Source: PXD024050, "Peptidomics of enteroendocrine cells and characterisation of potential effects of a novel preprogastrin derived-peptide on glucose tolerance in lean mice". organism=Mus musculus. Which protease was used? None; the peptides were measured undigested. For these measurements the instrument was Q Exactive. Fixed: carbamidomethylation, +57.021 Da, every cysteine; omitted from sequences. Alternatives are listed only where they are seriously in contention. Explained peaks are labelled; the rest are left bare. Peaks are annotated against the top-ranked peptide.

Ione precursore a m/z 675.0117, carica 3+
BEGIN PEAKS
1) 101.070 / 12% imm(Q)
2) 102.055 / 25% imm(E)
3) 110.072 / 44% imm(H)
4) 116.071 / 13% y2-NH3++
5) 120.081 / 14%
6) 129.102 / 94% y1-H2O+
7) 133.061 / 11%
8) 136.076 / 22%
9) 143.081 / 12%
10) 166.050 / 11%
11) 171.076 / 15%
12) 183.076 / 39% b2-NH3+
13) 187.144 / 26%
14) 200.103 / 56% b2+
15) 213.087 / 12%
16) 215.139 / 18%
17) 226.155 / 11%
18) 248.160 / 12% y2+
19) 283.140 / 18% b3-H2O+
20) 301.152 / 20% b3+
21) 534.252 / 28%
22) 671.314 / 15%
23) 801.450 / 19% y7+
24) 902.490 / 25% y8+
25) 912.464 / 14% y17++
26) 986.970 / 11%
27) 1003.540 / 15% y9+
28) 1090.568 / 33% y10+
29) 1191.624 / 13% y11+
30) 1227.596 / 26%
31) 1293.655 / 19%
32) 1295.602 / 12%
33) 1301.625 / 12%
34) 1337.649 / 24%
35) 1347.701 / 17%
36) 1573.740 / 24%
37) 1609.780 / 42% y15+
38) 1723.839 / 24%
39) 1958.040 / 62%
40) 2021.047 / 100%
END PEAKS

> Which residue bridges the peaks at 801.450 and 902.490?
The residue matching the gap of 101.040 is threonine (T), residue mass 101.048.

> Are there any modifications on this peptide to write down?
Negative.

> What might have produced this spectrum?
AQTITSETTSTTTTTHITK, probability 99%